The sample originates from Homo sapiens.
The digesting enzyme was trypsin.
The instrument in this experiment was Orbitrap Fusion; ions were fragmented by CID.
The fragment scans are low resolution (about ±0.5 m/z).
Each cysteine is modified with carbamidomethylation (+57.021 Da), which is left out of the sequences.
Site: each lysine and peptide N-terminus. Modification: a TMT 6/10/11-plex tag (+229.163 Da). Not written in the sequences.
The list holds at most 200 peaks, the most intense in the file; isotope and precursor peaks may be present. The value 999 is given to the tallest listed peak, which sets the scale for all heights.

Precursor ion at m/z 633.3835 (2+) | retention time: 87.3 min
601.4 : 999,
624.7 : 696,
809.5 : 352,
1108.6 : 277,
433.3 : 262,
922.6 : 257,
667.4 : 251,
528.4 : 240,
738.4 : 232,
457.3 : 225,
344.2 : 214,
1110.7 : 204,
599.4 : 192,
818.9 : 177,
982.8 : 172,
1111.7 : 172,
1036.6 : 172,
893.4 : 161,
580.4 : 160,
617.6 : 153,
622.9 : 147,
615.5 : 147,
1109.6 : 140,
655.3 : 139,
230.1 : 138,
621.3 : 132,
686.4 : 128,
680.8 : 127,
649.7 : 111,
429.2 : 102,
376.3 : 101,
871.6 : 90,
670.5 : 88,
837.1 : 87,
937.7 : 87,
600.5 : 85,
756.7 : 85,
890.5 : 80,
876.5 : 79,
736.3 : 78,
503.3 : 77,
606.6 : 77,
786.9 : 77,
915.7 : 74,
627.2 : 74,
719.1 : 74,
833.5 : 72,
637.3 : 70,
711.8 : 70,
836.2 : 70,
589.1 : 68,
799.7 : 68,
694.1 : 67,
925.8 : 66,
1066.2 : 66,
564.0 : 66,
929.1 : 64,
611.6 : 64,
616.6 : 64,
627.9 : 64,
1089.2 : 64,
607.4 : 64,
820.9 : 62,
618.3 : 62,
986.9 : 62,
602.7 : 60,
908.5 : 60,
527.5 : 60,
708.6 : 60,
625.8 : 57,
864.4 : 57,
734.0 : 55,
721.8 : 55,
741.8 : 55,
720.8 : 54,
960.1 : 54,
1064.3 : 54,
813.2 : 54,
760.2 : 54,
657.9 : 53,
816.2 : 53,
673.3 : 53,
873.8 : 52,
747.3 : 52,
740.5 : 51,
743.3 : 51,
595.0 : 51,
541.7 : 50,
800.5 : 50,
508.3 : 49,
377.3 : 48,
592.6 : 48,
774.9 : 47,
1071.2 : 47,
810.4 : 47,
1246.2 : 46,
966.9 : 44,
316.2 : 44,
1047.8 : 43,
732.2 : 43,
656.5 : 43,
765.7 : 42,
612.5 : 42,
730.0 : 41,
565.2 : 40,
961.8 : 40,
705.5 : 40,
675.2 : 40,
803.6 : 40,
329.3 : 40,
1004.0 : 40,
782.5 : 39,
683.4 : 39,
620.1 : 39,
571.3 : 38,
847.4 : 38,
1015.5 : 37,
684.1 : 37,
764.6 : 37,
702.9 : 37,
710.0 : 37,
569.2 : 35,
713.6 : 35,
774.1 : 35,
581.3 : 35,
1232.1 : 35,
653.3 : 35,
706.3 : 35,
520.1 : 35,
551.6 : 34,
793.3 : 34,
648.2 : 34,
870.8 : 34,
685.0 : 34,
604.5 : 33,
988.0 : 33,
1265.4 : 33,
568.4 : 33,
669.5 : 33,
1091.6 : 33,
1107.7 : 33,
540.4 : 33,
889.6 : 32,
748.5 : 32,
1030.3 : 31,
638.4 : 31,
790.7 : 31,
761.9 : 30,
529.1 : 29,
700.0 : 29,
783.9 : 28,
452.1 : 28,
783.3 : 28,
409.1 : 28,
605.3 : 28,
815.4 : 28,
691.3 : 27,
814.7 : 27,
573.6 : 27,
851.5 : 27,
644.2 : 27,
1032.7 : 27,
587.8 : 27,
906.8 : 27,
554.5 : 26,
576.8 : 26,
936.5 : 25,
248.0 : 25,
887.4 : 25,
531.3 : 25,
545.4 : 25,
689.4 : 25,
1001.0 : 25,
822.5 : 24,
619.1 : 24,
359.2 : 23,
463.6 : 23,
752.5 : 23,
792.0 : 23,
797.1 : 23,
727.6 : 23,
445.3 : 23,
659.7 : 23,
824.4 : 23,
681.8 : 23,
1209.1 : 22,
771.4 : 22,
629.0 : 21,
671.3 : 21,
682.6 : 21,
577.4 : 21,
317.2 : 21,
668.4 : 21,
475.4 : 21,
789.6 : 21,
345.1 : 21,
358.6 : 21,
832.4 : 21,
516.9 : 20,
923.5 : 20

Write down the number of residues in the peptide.
8 residues.

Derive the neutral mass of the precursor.
1264.752 Da, from (m/z − 1.00728) × 2.

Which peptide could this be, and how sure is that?
NLAASFGK
Certainty: 99%

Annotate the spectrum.
316.2 a_1
344.2 b_1
376.3 y_1
429.2 a_2
433.3 y_2
457.3 b_2
528.4 b_3
580.4 y_3
599.4 b_4
600.5 b_4+i
624.7 parent-H2O(2+)
667.4 y_4
686.4 b_5
738.4 y_5
809.5 y_6
810.4 y_6+i
815.4 b_6-H2O
833.5 b_6
890.5 b_7
922.6 y_7
923.5 y_7+i

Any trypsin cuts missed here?
Count: 0.

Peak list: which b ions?
b1, b2, b3, b4, b5, b6 and b7.

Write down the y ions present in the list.
y1, y2, y3, y4, y5, y6 and y7.

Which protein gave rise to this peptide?
Dihydrolipoyl dehydrogenase, mitochondrial (DLD, P09622), residues 498 to 505.